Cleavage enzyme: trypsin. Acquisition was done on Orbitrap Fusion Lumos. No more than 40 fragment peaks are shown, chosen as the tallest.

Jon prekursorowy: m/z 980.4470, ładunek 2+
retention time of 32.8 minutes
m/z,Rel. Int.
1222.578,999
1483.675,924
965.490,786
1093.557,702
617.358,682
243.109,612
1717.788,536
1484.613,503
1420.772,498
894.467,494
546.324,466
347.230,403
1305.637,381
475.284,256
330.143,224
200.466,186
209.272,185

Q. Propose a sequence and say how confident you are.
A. NQSFNM[Oxidation]EQANYAAQSLK
How sure: 0.99

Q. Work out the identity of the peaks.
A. 347.230 y3, 475.284 y4, 546.324 y5, 617.358 y6, 894.467 y8, 965.490 y9, 1093.557 y10, 1483.675 y13, 1717.788 y15, 243.109 b2, 330.143 b3, 1305.637 y12-CH4SO

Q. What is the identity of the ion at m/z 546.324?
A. The peak at m/z 546.324 comes from y5, that is, the last 5 residues (AQSLK), charge 1+.